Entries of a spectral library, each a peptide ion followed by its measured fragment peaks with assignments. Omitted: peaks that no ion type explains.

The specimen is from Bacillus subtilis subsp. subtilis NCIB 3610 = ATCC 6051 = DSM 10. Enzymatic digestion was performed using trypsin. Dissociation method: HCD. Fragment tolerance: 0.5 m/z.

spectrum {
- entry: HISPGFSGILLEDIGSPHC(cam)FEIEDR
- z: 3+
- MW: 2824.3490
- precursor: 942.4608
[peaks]
223.18 = 100 a2
251.09 = 66 b2
290.18 = 48 y2
320.15 = 12 b3-18 or b6^2
338.16 = 26 b3
419.18 = 7 y3
532.18 = 13 y4
601.79 = 27 y9^2
626.28 = 21 b12^2
645.29 = 12 y10^2
661.13 = 6 y5
726.19 = 7 b7
730.52 = 17 y12^2
783.41 = 8 b8
808.24 = 11 y6
896.27 = 17 b9
897.38 = 7 b9 13C
968.25 = 18 y7
1009.53 = 10 b10 or b19^2
}
Posterior probability: 0.99

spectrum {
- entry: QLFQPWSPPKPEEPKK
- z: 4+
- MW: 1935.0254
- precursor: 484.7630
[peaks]
214.16 = 16 a2
224.12 = 11 b2-18
242.13 = 14 b2
275.18 = 5 y2
350.78 = 13 y9^3
354.19 = 7 y3-18
372.19 = 46 y3
373.14 = 10 y3 13C
389.23 = 17 b3
474.18 = 13 y12^3
476.68 = 24 y8^2
499.19 = 30 b4-18
517.15 = 18 b4
518.21 = 7 b4 13C
525.50 = 100 y9^2
569.04 = 67 y10^2
614.26 = 8 b5
710.40 = 14 y12^2
727.30 = 60 y6
728.39 = 14 y6 13C
855.46 = 8 y7
952.45 = 33 y8
953.44 = 14 y8 13C
1049.63 = 6 y9
}
Posterior probability: 0.99

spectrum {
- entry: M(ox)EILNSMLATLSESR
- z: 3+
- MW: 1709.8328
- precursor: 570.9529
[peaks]
262.04 = 55 y2
277.10 = 58 b2
390.18 = 39 b3
391.27 = 39 y3
474.85 = 41 b8^2
478.16 = 100 y4
479.17 = 28 y4 13C
591.14 = 60 y5
617.26 = 21 b5 or b11^2
692.29 = 82 y6
693.36 = 33 y6 13C
704.17 = 54 b6
705.26 = 25 b6 13C
763.30 = 81 y7
764.22 = 23 y7 13C
835.29 = 27 b7
876.51 = 47 y8
}
Posterior probability: 0.98

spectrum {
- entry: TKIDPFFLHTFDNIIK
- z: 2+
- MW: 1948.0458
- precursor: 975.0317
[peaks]
213.06 = 20 b2-17
230.15 = 70 b2
260.21 = 41 y2
325.15 = 22 b3-18
326.25 = 28 b3-17
343.22 = 54 b3
458.20 = 100 b4
746.84 = 80 y12^2
850.39 = 26 y7
924.52 = 32 y15^2
1100.48 = 22 y9
}
Posterior probability: 0.99

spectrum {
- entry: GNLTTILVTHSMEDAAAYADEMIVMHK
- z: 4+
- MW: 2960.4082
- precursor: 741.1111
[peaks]
257.08 = 27 a3
268.05 = 41 b3-17
284.14 = 82 y2
368.13 = 40 b4-18
386.17 = 42 b4
415.18 = 78 y3
514.06 = 69 y4
515.10 = 26 y4 13C
627.24 = 45 y5
696.35 = 23 b7-17
758.16 = 46 y6
788.21 = 49 y21^3
859.72 = 45 y23^3
1002.37 = 82 y8
1003.41 = 48 y8 13C
1073.51 = 100 y9
1074.48 = 28 y9 13C
1075.56 = 43 y19^2
}
Posterior probability: 0.99